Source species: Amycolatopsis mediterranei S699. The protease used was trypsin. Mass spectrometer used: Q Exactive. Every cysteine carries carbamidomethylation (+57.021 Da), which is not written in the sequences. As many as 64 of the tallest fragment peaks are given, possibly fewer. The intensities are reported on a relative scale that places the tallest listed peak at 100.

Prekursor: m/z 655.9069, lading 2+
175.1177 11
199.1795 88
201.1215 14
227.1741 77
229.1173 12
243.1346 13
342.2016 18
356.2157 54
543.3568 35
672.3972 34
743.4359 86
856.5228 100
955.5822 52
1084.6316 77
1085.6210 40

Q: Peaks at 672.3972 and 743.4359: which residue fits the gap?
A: The separation is 71.0387, consistent with alanine (A) at residue mass 71.0371.

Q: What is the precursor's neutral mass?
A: The calculation (m/z − 1.00728) × 2 returns 1309.799 Da.

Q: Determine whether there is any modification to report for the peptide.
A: No, there is none to report.

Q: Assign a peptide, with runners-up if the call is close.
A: ILEVLAELLAAR (0.99)

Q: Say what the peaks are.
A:
- y1, 175.1177
- a2, 199.1795
- int. EV-CO, 201.1215
- b2, 227.1741
- int. EV, 229.1173
- int. LE, 243.1346
- int. LEV, 342.2016
- b3, 356.2157
- y5, 543.3568
- y6, 672.3972
- y7, 743.4359
- y8, 856.5228
- y9, 955.5822
- y10, 1084.6316